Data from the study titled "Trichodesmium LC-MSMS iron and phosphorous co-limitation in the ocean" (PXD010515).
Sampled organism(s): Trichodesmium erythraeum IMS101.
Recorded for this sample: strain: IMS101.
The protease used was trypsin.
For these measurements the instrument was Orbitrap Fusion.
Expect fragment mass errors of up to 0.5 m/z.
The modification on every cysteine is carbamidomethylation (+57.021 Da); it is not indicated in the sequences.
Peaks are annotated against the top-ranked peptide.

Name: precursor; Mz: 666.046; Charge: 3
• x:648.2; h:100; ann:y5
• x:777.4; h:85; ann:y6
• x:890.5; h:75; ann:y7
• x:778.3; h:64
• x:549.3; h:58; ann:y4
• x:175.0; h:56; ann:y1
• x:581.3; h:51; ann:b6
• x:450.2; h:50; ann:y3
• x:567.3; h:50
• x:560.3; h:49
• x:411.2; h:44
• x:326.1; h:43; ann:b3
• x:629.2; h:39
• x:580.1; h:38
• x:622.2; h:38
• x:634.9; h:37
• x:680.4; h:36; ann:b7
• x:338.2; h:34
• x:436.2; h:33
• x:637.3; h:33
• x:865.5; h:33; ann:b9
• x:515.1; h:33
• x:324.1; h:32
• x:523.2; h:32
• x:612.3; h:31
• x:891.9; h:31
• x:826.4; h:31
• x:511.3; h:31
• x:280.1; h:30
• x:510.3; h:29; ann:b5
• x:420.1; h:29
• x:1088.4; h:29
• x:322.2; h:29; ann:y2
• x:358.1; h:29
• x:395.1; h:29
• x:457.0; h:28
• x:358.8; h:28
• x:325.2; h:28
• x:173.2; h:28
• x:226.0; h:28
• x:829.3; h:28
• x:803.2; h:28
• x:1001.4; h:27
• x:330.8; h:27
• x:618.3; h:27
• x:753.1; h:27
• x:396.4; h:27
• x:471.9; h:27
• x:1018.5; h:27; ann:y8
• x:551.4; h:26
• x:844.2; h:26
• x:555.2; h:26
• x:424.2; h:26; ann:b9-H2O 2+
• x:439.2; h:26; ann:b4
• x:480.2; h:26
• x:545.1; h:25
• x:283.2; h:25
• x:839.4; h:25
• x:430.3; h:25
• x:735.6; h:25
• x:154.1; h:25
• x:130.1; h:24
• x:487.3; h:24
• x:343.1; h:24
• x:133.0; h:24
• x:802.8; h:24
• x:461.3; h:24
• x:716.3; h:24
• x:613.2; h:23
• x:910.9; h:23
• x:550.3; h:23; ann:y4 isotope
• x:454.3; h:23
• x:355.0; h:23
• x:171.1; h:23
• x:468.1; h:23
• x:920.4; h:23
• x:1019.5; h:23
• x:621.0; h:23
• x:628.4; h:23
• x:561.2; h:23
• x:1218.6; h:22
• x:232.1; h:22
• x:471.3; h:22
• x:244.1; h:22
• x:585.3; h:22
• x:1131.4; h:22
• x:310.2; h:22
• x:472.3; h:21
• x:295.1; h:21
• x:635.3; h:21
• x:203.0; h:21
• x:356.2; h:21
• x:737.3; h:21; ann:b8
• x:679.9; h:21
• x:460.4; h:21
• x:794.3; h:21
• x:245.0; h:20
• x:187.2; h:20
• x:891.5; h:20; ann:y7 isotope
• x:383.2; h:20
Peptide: DPILAAVGQLQLEVVQFR [99%]
Molecular formula: C91H150N24O26
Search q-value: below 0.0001
Protein match: Peptide chain release factor 3 (prfC, Q110K2)
Taxon: Trichodesmium erythraeum
Precursor neutral mass: 1995.116 Da
Order not shown by the fragments: D1-I3